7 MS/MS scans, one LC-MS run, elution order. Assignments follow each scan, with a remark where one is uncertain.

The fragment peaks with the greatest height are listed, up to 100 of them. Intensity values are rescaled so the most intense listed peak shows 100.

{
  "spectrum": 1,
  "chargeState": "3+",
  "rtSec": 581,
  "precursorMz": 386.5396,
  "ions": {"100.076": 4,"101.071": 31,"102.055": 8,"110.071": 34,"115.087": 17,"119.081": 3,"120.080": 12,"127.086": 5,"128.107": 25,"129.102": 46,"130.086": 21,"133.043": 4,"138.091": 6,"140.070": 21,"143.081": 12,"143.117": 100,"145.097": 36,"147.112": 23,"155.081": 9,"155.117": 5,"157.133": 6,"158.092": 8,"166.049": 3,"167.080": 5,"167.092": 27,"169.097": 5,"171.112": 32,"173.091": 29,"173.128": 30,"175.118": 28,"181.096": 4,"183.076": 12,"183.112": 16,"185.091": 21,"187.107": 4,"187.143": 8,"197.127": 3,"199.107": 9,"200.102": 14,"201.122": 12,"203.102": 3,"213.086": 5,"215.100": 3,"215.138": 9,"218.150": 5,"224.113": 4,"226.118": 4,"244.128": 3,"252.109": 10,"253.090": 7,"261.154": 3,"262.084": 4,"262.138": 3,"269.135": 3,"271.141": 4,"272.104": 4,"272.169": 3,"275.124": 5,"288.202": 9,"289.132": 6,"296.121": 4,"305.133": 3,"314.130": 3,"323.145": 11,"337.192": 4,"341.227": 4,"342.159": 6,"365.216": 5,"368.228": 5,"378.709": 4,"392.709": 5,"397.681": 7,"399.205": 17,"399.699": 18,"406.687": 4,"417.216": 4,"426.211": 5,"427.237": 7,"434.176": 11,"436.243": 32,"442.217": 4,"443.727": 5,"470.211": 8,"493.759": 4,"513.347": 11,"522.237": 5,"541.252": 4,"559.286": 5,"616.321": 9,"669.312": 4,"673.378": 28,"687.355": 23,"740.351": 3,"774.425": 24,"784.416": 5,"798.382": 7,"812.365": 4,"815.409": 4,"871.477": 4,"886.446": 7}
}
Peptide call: VTAAQAGH[Carbamidomethyl]FAK (prob. 75%) / none of these (prob. 25%)
Peak annotations:
101.071	imm(Q)
110.071	imm(H)
120.080	imm(F)
129.102	y1-H2O
130.086	y1-NH3
147.112	y1
173.128	a2
183.112	y3++
201.122	b2
218.150	y2
226.118	int(TAA-H2O)
244.128	int(TAA)
271.141	int(AAQ)
323.145	int(AGH[Carbamidomethyl])
365.216	y3
399.699	y7-NH3++
443.727	y8++
470.211	int(AGH[Carbamidomethyl]F)
616.321	y5
687.355	y6
798.382	y7-NH3
815.409	y7
886.446	y8

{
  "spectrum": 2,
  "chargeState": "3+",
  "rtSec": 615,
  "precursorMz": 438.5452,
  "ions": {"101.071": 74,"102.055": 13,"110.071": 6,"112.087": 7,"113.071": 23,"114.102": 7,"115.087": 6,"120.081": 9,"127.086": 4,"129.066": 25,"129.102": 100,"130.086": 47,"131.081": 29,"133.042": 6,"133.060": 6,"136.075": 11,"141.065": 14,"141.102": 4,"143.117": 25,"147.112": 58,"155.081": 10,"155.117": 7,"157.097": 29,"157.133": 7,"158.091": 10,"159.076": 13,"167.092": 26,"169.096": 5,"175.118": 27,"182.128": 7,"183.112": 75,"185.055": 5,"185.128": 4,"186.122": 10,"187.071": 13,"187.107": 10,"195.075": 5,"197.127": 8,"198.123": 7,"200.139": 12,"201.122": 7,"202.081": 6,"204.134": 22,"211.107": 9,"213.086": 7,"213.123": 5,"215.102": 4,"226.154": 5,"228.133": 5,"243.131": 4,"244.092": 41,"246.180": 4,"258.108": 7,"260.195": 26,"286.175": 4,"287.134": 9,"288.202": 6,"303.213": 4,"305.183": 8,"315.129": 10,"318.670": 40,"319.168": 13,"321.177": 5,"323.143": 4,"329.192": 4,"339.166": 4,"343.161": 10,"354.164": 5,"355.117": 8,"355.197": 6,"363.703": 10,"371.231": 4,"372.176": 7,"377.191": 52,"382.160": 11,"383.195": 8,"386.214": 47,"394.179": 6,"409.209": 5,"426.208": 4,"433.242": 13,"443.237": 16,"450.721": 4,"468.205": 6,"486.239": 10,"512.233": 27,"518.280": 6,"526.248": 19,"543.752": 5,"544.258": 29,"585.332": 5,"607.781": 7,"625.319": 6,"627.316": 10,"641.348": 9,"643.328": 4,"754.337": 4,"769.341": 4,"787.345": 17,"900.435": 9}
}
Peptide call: VGADALC[Carbamidomethyl]H[Carbamidomethyl]GATGK (prob. 75%) / none of these (prob. 25%)
Peak annotations:
110.071	imm(H)
129.102	a2
130.086	y1-NH3
133.042	imm(C(cam))
147.112	y1
157.097	b2
186.122	y2-H2O
187.107	y2-NH3
200.139	a3
204.134	y2
228.133	b3
244.092	int(GAD)
258.108	int(ADA)
287.134	int(GATG)
305.183	y3
315.129	int(GADA)
323.143	int(H[Carbamidomethyl]GA)
343.161	b4
394.179	y7++
433.242	y5
450.721	y8++
486.239	y9++
543.752	y10++
607.781	y12++
627.316	y6
769.341	y7-H2O
787.345	y7
900.435	y8

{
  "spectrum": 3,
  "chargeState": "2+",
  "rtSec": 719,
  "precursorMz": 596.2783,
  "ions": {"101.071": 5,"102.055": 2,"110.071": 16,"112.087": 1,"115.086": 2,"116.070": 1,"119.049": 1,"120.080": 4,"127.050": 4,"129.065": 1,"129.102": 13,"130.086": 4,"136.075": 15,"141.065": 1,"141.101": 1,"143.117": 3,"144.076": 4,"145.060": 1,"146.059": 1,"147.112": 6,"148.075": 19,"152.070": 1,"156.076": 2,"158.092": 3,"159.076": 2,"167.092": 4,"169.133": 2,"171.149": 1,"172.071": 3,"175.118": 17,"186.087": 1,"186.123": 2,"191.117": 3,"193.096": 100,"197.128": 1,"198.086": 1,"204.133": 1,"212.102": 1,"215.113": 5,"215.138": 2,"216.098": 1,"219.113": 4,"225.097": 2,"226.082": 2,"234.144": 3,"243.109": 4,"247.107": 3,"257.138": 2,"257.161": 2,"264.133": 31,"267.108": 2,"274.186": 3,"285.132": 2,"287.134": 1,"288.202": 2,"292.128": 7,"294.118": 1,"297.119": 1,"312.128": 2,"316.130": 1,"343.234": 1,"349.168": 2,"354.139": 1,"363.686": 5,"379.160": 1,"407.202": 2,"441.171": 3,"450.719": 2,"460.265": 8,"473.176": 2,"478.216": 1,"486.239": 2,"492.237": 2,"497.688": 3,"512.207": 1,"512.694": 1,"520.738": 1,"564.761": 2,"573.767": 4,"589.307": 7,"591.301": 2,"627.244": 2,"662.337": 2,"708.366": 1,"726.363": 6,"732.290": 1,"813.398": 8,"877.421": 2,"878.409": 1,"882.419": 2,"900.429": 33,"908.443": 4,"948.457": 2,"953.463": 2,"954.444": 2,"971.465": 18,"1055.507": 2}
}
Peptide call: [Carbamidomethyl]-YASSHEWVR (prob. 85%) / none of these (prob. 15%)
Calculated mass: 1190.5469 Da | Cleavages seen: 8 of 8
Peak annotations:
102.055	imm(E)
110.071	imm(H)
112.087	imm(R-NH3)
136.075	imm(Y)
141.065	int(AS-H2O)
158.092	y1-NH3
159.076	int(AS)
175.118	y1
193.096	a1
225.097	int(SH)
257.161	y2-NH3
264.133	a2
267.108	int(HE)
274.186	y2
292.128	b2
294.118	int(SSH-H2O)
312.128	int(SSH)
316.130	int(EW)
354.139	int(SHE)
363.686	y5++
379.160	b3
407.202	y6++
441.171	int(SSHE)
450.719	y7++
460.265	y3
486.239	y8++
589.307	y4
726.363	y5
732.290	b6
813.398	y6
882.419	y7-H2O
900.429	y7
953.463	y8-H2O
954.444	y8-NH3
971.465	y8

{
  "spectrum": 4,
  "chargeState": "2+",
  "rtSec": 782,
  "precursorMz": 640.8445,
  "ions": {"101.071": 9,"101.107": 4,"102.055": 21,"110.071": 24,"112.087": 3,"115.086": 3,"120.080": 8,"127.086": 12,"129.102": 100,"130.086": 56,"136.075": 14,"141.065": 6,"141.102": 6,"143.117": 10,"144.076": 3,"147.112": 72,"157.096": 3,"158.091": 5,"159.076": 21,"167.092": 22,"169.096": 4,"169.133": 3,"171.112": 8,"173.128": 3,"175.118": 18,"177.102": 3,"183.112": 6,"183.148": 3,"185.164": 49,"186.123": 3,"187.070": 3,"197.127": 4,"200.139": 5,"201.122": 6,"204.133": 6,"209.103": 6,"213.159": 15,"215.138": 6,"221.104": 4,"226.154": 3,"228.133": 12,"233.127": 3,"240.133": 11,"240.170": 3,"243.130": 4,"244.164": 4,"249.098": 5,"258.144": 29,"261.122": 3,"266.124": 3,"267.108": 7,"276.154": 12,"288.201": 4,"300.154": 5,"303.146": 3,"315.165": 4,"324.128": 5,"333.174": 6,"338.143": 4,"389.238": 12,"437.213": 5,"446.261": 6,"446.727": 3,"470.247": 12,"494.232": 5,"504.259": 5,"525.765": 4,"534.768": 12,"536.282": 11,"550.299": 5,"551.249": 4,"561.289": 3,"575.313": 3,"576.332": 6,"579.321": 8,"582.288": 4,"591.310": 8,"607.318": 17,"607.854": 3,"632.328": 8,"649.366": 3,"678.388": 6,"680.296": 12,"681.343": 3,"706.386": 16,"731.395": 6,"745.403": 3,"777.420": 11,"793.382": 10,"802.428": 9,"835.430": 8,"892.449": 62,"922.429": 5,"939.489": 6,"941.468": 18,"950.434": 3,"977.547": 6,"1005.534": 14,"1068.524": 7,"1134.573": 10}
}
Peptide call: VIEH[Carbamidomethyl]AVADLEK (prob. 60%) / none of these (prob. 40%)
Peak annotations:
101.107	imm(K)
102.055	imm(E)
110.071	imm(H)
129.102	y1-H2O
130.086	y1-NH3
143.117	int(AV-CO)
147.112	y1
159.076	int(AD-CO)
171.112	int(AV)
185.164	a2
187.070	int(AD)
213.159	b2
258.144	y2-H2O
266.124	int(H[Carbamidomethyl]A)
276.154	y2
300.154	int(ADL)
324.128	int(EH[Carbamidomethyl])
389.238	y3
437.213	int(IEH[Carbamidomethyl])
446.727	b8++
470.247	y8++
494.232	int(EH[Carbamidomethyl]AV)
504.259	y4
525.765	y9-H2O++
534.768	y9++
536.282	b4
579.321	a5
591.310	y10++
607.318	b5
632.328	prec-NH3++
678.388	a6
706.386	b6
745.403	y7
777.420	b7
892.449	b8
939.489	y8
1005.534	b9
1068.524	y9
1134.573	b10

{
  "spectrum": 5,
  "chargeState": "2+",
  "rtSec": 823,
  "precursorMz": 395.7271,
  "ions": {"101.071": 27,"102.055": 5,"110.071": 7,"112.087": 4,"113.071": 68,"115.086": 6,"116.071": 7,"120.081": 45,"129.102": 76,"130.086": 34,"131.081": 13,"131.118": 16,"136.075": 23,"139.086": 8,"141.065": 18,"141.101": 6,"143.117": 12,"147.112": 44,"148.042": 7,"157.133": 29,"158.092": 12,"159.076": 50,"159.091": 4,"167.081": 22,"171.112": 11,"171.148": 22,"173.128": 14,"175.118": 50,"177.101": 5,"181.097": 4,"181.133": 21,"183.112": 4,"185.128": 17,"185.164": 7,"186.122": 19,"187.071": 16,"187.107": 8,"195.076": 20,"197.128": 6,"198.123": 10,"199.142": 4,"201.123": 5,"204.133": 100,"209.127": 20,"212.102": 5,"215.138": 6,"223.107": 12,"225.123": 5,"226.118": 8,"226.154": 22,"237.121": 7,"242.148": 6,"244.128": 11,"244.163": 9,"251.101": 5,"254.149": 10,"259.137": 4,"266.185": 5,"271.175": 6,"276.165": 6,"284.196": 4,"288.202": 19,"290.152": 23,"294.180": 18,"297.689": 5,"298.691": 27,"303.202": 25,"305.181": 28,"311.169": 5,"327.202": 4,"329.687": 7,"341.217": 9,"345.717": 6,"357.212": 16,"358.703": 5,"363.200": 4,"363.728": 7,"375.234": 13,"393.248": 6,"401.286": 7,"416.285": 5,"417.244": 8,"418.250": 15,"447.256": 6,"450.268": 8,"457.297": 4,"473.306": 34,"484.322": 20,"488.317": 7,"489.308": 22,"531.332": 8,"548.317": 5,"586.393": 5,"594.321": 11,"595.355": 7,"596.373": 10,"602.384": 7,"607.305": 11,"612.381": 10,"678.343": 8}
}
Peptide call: [Carbamidomethyl]-M[Oxidation]IGLVGK (prob. 90%)
Calculated mass: 789.4419 Da | Cleavages seen: 6 of 6
Peak annotations:
129.102	y1-H2O
130.086	y1-NH3
147.112	y1
186.122	y2-H2O
187.107	y2-NH3
204.133	y2
254.149	b2-CH4SO
290.152	a2
303.202	y3
311.169	b3-CH4SO
363.728	prec-CH4SO++
416.285	y4
473.306	y5
586.393	y6

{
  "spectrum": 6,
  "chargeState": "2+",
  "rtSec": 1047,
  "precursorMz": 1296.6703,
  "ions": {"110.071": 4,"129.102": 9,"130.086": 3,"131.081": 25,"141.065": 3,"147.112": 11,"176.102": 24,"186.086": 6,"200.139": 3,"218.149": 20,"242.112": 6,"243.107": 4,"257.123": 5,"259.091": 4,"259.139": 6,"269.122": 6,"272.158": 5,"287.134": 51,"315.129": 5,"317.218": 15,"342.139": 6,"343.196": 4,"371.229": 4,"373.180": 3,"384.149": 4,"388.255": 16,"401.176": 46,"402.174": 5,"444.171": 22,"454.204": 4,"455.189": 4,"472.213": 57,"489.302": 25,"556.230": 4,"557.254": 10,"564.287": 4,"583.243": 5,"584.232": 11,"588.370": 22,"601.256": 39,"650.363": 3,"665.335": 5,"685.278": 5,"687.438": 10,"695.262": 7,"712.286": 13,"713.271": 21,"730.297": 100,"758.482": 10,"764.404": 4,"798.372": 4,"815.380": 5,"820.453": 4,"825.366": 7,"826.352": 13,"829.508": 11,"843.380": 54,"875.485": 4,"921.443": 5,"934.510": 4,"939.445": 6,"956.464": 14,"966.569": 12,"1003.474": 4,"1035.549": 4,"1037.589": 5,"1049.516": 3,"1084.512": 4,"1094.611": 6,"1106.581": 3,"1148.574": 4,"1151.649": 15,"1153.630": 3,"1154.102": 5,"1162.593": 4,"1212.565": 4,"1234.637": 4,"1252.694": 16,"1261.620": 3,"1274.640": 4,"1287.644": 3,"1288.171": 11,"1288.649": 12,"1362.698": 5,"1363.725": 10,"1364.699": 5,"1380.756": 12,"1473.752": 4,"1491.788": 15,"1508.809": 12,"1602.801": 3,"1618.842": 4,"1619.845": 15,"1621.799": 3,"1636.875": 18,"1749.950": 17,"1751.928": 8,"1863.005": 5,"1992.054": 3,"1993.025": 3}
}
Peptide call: [Carbamidomethyl]-TQNAEEIIQQQTGGAHAAVVTAVAK (prob. 75%) / none of these (prob. 25%)
Peak annotations:
110.071	imm(H)
129.102	y1-H2O
130.086	y1-NH3
131.081	a1
147.112	y1
186.086	int(NA)
200.139	y2-H2O
218.149	y2
243.107	int(QN)
257.123	int(QQ)
259.091	int(EE)
259.139	a2
269.122	b2-H2O
272.158	int(VTA)
287.134	b2
315.129	int(NAE)
317.218	y3
343.196	int(TAVA)
371.229	y4-NH3
373.180	a3
384.149	b3-NH3
388.255	y4
401.176	b3
444.171	int(NAEE)
454.204	b4-H2O
455.189	b4-NH3
472.213	b4
489.302	y5
583.243	b5-H2O
584.232	b5-NH3
588.370	y6
601.256	b5
687.438	y7
712.286	b6-H2O
713.271	b6-NH3
730.297	b6
758.482	y8
825.366	b7-H2O
826.352	b7-NH3
829.508	y9
843.380	b7
875.485	y18++
939.445	b8-NH3
956.464	b8
966.569	y10
1084.512	b9
1151.649	y13
1252.694	y14
1363.725	y15-NH3
1380.756	y15
1491.788	y16-NH3
1508.809	y16
1619.845	y17-NH3
1636.875	y17
1749.950	y18

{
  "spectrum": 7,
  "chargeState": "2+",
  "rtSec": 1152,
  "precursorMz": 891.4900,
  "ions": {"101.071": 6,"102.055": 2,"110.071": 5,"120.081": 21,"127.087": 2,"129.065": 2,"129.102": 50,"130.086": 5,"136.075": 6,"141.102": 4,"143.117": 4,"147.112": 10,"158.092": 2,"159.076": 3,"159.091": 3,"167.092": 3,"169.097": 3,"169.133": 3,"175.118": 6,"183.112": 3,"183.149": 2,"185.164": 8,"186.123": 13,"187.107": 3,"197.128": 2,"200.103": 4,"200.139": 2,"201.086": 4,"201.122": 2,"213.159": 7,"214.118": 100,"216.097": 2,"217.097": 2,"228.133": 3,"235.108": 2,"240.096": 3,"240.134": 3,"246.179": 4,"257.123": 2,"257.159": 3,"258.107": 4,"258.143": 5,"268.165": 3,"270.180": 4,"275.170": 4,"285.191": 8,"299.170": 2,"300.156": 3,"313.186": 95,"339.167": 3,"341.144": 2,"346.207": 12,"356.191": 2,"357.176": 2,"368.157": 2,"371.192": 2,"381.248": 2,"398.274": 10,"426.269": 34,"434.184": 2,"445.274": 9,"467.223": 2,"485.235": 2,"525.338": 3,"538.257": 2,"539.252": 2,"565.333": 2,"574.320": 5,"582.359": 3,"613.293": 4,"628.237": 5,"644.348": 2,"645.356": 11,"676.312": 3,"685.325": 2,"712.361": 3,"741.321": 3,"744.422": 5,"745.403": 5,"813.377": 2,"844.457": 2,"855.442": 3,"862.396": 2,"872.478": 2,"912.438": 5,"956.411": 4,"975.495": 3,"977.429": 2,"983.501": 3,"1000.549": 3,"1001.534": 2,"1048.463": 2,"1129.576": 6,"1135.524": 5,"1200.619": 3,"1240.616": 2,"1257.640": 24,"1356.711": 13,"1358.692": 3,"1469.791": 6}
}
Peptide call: [Carbamidomethyl]-VGVIVGAEQQVAEVAQK (prob. 75%) / none of these (prob. 25%)
Peak annotations:
101.071	imm(Q)
102.055	imm(E)
129.065	int(GA)
129.102	a1
130.086	y1-NH3
147.112	y1
185.164	int(VI-CO)
186.123	a2
200.103	int(AQ)
200.139	int(QV-CO)
201.086	int(AE)
213.159	int(VI)
214.118	b2
228.133	int(QV)
240.096	int(EQ-H2O)
257.123	int(QQ)
257.159	y2-H2O
258.107	int(EQ)
258.143	y2-NH3
270.180	int(GVI)
275.170	y2
285.191	a3
299.170	int(QVA)
300.156	int(VAE)
313.186	b3
346.207	y3
356.191	int(QQV)
357.176	int(VGAE)
371.192	int(AEVA)
398.274	a4
426.269	b4
445.274	y4
485.235	int(EQQV)
525.338	b5
574.320	y5
582.359	b6
645.356	y6
744.422	y7
872.478	y8
1129.576	y10
1200.619	y11
1240.616	y12-NH3
1257.640	y12
1356.711	y13
1469.791	y14

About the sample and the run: Protein digestion was performed with trypsin. MS2 spectra: HCD, acquired on Q Exactive HF.